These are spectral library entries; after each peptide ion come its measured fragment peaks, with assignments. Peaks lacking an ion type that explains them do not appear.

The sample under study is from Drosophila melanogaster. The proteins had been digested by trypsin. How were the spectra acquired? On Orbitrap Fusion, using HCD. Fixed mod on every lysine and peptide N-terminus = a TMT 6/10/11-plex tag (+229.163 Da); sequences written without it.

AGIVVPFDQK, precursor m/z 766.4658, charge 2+
230.170 85 whole tag
273.212 11 a_1
301.207 15 b_1
358.228 31 b_2
376.275 34 y_1
443.317 29 a_3
471.312 71 b_3
487.307 9 y_2-17
504.333 54 y_2
542.385 12 a_4
570.380 90 b_4
619.360 11 y_3
641.453 10 a_5
669.448 59 b_5
863.481 100 y_5
962.549 20 y_6
1028.595 13 b_8
1061.617 14 y_7
1231.723 6 y_9
Confidence in the match: high, 99%

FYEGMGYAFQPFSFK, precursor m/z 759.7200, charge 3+
120.081 71 immonium F
136.076 67 immonium Y
191.118 10 AF-28 internal
217.133 20 PF-28 internal
219.113 6 AF internal
230.170 54 whole tag
245.128 8 PF internal
276.134 8 FQ internal
332.160 6 PFS internal
349.243 6 a_1
376.275 61 y_1
377.238 16 b_1
523.344 32 y_2
540.302 10 b_2
610.376 58 y_3
669.344 19 b_3
726.365 39 b_4
757.444 30 y_4
829.411 9 a_5
854.497 97 y_5
857.406 26 b_5
914.428 100 b_6
965.529 12 y_6-17
1049.495 20 a_7
1077.490 40 b_7
1148.527 31 b_8
1149.531 31 b_8 isotope
Confidence in the match: high, 99%

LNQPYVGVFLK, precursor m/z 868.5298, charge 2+
230.170 100 whole tag
233.128 8 PY-28 internal
261.123 8 PY internal
315.259 24 a_1
343.254 33 b_1
376.276 45 y_1
417.213 7 PYVG internal
429.302 9 a_2
457.297 48 b_2
489.360 24 y_2
557.361 39 a_3
585.356 58 b_3
636.429 35 y_3
735.497 8 y_4
792.519 36 y_5
817.478 12 a_5
845.473 22 b_5
891.587 13 y_6
916.546 7 a_6
944.542 12 b_6
1001.563 15 b_7
1100.631 9 b_8
1151.703 24 y_8
1152.706 27 y_8 isotope
Confidence in the match: high, 99%